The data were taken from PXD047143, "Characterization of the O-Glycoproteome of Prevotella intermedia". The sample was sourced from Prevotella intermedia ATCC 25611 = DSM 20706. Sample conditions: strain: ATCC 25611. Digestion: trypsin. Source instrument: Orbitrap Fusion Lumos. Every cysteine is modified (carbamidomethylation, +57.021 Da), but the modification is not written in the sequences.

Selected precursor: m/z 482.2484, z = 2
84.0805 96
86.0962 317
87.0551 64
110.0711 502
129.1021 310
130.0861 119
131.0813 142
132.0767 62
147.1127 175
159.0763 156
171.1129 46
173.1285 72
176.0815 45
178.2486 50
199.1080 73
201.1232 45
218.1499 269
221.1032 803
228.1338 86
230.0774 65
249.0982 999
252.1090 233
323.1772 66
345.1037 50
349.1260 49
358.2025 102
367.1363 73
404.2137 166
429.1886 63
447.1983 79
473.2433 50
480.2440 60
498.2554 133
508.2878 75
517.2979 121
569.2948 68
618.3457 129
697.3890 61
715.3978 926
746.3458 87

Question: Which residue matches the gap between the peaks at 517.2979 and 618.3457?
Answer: That is a gap of 101.0478, so it matches threonine (T) (residue mass 101.0477).

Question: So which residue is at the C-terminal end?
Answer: The residue is lysine (K).

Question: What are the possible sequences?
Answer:
* [Gln->pyro-Glu]-QHPTIGEAK (99%)

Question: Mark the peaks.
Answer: 84.0805 (immonium K-NH3), 86.0962 (immonium L/I), 110.0711 (immonium H), 129.1021 (y1-H2O), 130.0861 (y1-NH3), 147.1127 (y1), 171.1129 (internal IG), 199.1080 (internal PT), 201.1232 (y2-NH3), 218.1499 (y2), 221.1032 (a2), 249.0982 (b2), 358.2025 (y7++), 404.2137 (y4), 429.1886 (b4-H2O), 447.1983 (b4), 473.2433 (precursor-H2O++), 498.2554 (internal PTIGE), 517.2979 (y5), 569.2948 (internal PTIGEA), 618.3457 (y6), 697.3890 (y7-H2O), 715.3978 (y7), 746.3458 (b7)